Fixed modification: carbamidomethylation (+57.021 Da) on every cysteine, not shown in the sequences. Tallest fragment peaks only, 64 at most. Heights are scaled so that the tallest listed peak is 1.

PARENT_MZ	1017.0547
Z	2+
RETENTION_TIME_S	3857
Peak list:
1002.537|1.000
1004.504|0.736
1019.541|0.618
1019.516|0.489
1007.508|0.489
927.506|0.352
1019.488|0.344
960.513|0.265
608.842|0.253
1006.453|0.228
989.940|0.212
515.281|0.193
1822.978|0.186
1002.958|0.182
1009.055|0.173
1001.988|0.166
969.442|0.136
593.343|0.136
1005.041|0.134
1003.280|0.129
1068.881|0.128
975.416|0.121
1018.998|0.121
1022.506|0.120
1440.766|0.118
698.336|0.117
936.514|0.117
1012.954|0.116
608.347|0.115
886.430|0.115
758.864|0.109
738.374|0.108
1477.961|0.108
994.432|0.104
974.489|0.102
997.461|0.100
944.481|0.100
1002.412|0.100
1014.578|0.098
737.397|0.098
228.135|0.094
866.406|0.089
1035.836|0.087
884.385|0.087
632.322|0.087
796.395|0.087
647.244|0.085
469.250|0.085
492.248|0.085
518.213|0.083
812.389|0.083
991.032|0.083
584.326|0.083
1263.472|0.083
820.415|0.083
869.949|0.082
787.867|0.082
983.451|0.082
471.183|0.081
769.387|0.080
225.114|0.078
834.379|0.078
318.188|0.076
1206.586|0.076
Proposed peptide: LPPWVGSPSILSTLPSEPR, probability 60%; else anything else, probability 40%
Identified fragments:
  1440.766 y14
  1822.978 y17 +PWV
  960.513 y18++ +P
  593.343 b5
  737.397 b7 +GS

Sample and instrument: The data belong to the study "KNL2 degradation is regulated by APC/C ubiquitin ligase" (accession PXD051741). Organism: Arabidopsis thaliana. Digested with trypsin. The instrument was maXis.